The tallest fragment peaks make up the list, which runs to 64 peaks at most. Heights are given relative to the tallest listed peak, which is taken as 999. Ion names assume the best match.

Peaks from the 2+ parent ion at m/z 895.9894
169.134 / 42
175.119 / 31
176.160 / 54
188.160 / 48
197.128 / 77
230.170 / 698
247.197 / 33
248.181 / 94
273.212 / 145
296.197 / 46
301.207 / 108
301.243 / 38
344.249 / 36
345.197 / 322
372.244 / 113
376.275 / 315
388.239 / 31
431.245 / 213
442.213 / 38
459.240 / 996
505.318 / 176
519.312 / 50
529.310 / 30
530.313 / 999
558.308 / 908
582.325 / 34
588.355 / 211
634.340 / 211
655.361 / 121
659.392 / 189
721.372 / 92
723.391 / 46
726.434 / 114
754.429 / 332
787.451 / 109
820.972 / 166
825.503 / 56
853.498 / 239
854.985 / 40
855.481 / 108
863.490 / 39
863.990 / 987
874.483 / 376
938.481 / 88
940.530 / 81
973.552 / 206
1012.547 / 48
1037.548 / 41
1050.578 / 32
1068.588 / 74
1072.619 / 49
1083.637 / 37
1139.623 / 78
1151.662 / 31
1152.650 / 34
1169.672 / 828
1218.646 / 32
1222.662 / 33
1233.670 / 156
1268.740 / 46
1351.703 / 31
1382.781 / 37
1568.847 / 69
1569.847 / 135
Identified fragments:
376.275 y(1)
505.318 y(2)
723.391 y(4)
938.481 y(6)
1037.548 y(7)
1233.670 y(9)
345.197 b(1)
459.240 b(2)
558.308 b(3)
655.361 b(4)
754.429 b(5)
853.498 b(6)
940.530 b(7)
1068.588 b(8)
1139.623 b(9)
588.355 y(3)-CH4SO
634.340 y(3)-H2O
659.392 y(4)-CH4SO
787.451 y(5)-CH4SO
874.483 y(6)-CH4SO
973.552 y(7)-CH4SO
1072.619 y(8)-CH4SO
1169.672 y(9)-CH4SO
1268.740 y(10)-CH4SO
1382.781 y(11)-CH4SO
442.213 b(2)-NH3
1050.578 b(8)-H2O
1222.662 b(10)-CH4SO
1351.703 b(11)-CH4SO
431.245 a(2)
530.313 a(3)
726.434 a(5)
825.503 a(6)
863.990 precursor-CH4SO++
169.134 int(VP-CO)
197.128 int(VP)
296.197 int(VPV)
582.325 int(PVVSQA)
230.170 tag ion
Shortlist:
- (+229.16)-DNVPVVSQAM(+15.99)EK(+229.16), near certain
Elemental formula: C71[13C]8H133N17[15N]2O25S
Calculated monoisotopic mass: 1789.9650 Da
Precursor error: -0.4 ppm
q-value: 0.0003
Protein's organism: Drosophila melanogaster
Observed mass: 1789.964 Da

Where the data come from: Sample origin: Drosophila melanogaster. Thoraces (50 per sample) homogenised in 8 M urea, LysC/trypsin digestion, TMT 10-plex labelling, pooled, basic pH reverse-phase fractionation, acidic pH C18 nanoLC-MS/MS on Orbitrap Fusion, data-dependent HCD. Recorded for this sample: run type: fraction series; strain: w1118; material: thorax (skeletal muscle), male; mixed conditions: age 1 week and 8 weeks; fraction: 13. The digesting enzyme was trypsin. Spectra were acquired by HCD fragmentation; the instrument was Orbitrap Fusion.